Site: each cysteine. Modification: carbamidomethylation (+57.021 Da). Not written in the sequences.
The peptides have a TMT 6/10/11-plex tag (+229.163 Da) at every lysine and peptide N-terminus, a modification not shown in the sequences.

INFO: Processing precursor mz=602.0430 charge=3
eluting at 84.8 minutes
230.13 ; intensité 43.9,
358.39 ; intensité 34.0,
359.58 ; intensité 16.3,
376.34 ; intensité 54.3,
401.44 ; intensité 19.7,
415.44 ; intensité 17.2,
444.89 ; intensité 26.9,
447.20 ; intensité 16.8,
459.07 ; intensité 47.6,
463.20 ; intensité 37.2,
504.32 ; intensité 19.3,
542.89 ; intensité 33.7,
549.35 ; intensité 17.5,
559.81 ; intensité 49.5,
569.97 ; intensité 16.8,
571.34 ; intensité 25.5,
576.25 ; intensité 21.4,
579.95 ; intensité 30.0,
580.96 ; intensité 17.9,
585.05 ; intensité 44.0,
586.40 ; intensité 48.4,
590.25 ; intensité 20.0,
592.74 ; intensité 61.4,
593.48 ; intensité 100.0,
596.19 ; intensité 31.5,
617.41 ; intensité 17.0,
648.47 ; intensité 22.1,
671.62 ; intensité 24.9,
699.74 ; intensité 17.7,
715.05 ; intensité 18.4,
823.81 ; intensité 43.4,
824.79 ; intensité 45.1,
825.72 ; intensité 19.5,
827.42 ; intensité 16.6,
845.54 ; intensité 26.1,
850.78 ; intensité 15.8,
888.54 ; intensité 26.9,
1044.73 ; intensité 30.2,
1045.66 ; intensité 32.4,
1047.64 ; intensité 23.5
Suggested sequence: KELSPAGSISK
Match probability: 99%
Also possible: n/a
Mods: only the fixed ones | Molecular formula: C72[13C]12H145N16[15N]3O23 | Theoretical neutral mass: 1803.1074 Da | Mass error: -0.1 ppm | Explained intensity: 30% | Backbone bonds with an ion: 7 of 10 | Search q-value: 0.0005 | Organism: Homo sapiens | Observed mass: 1803.107 Da | Stretches of unproven order: K1-L3, P5-A6
Fragment annotation: 376.34 y1 | 459.07 b4++ | 463.20 y2 | 542.89 b6++ | 596.19 precursor-H2O+++ | 444.89 y7++ | 888.54 y7 | 571.34 b7++ | 671.62 b9++ | 576.25 y3 | 715.05 b10++ | 415.44 b3++

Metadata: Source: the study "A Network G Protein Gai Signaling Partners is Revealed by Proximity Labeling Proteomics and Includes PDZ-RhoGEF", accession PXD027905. The material is from Homo sapiens. Proteolytic enzyme: trypsin. Acquired on Orbitrap Fusion with CID. Fragments were measured at unit resolution, so match them within 0.5 m/z.